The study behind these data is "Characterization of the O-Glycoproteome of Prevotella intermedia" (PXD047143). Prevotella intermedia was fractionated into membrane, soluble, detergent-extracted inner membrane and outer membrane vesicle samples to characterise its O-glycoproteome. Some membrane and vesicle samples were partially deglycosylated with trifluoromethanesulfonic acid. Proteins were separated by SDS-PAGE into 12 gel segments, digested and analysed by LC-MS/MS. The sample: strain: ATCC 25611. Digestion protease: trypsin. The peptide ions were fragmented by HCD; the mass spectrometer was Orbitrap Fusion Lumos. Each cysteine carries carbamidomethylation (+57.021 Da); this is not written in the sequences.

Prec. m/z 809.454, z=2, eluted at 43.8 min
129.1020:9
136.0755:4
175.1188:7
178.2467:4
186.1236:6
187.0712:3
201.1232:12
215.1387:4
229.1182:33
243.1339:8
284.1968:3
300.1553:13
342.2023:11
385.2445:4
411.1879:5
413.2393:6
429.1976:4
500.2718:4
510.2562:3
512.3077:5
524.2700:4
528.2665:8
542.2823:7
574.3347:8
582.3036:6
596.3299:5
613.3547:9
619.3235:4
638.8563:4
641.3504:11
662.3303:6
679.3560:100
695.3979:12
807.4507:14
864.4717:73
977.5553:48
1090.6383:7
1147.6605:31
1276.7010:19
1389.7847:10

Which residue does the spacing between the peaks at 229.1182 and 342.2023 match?
With a residue mass of 113.0841, leucine or isoleucine (L/I) matches the gap of 113.0841.

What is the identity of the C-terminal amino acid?
Arginine, written R.

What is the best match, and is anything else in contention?
VELEGLLGKPPFYR (almost certain)

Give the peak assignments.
{"136.08": "immonium Y", "175.12": "y1", "186.12": "int. GK", "187.07": "int. EG", "201.12": "a2", "215.14": "int. EL-CO", "229.12": "b2", "243.13": "int. EL", "284.20": "int. GLL", "300.16": "int. LEG", "342.20": "b3", "413.24": "int. LEGL", "429.20": "int. ELEG", "500.27": "a5", "510.26": "b5-H2O", "528.27": "b5", "574.33": "y10^2", "582.30": "y4", "613.35": "a6", "638.86": "y11^2", "641.35": "b6", "662.33": "y5-NH3", "679.36": "y5", "695.40": "y12^2", "807.45": "y6", "864.47": "y7", "977.56": "y8", "1090.64": "y9", "1147.66": "y10", "1276.70": "y11", "1389.78": "y12"}

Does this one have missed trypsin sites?
There are none.

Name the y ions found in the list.
y1, y4, y5, y6, y7, y8, y9, y10, y11 and y12.

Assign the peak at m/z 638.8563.
m/z 638.8563 = y11^2; the last 11 residues (EGLLGKPPFYR), charge 2+.